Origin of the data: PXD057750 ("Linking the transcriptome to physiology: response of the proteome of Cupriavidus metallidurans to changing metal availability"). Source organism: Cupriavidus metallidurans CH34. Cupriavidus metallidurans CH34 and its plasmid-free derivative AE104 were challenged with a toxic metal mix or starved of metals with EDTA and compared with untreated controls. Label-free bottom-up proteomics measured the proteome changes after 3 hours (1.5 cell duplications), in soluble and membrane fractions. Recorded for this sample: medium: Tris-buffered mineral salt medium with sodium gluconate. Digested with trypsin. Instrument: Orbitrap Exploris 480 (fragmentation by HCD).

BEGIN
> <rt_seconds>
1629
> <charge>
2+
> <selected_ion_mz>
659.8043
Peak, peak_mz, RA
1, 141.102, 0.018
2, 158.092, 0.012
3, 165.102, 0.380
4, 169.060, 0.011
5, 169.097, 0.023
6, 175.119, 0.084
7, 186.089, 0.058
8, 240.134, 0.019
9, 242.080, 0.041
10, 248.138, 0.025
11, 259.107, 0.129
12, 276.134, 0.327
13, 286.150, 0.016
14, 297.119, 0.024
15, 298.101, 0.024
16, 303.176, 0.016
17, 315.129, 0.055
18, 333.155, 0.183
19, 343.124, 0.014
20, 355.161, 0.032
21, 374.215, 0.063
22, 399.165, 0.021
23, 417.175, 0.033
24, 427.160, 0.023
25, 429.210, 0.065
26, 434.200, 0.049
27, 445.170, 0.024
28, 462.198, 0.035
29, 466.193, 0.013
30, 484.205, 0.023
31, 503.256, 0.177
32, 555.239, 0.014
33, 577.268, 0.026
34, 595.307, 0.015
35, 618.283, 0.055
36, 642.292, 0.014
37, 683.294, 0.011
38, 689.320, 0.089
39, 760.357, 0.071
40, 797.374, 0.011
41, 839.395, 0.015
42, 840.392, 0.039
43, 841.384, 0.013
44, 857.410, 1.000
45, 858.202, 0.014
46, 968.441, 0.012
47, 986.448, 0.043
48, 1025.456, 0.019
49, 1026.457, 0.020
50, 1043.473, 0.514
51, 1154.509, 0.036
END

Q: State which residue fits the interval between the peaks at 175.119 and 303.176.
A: Peak-to-peak difference 128.057; matches glutamine (Q), residue mass 128.059.

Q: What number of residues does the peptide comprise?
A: Length: 12 residues.

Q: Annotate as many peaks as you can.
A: y1 (175.12); y2 (303.18); y3 (374.22); y4 (503.26); y5 (618.28); y6 (689.32); y7 (760.36); y8 (857.41); y8++ (429.21); y9 (986.45); y10 (1043.47); b2 (276.13); b3 (333.16); b4 (462.20); y1-NH3 (158.09); y2-NH3 (286.15); y8-H2O (839.40); y9-H2O (968.44); y10-H2O (1025.46); y10-NH3 (1026.46); y11-NH3 (1154.51); y11-H2O++ (577.27); b2-NH3 (259.11); b4-NH3 (445.17); a2 (248.14); a4 (434.20); internal PA-CO (141.10); internal PA (169.10); internal QG (186.09); internal PAA (240.13); internal QGE-H2O (297.12); internal QGE (315.13); internal GEPA (355.16); internal PAADE (484.21); internal PAADEA (555.24)

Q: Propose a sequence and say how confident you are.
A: FQGEPAADEAQR
Reliability: secure, 99%
Other contenders: nothing close

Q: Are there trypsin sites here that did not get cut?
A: Zero.

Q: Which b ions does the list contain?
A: b2, b3 and b4.

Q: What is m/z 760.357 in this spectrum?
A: The m/z 760.357 peak is y7, meaning the last 7 residues (AADEAQR), charge 1+.

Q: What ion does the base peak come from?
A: m/z 857.410 is identified as y8, representing the last 8 residues (PAADEAQR), charge 1+.